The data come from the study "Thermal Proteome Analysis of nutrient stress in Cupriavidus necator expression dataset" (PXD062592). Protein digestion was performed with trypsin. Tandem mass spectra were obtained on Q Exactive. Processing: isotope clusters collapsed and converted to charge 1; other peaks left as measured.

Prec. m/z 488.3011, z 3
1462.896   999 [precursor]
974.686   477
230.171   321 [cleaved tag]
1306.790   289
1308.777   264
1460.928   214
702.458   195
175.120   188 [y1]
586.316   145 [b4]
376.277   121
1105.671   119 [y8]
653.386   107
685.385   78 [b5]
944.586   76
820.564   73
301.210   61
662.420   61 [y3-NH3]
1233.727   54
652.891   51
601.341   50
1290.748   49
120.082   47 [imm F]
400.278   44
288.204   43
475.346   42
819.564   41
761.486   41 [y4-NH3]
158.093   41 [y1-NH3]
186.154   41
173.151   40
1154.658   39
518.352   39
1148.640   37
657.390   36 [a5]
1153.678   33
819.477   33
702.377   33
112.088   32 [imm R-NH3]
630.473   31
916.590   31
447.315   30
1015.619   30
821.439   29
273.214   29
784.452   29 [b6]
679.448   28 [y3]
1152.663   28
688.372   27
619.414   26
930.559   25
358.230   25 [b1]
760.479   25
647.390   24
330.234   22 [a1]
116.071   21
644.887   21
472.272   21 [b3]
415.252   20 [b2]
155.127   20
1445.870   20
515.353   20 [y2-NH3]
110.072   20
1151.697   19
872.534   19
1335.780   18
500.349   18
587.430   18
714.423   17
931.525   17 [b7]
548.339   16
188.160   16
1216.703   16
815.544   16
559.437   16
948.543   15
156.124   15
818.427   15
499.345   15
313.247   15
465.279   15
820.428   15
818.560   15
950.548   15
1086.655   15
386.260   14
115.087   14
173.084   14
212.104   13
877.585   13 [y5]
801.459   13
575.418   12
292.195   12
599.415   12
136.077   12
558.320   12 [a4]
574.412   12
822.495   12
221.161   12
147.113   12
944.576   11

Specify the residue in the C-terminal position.
Residue: arginine (R).

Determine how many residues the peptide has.
The peptide is 9 residues long.

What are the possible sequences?
[+229.1629]-QGGNVVFK[+229.1629]R
Confidence in the match: confident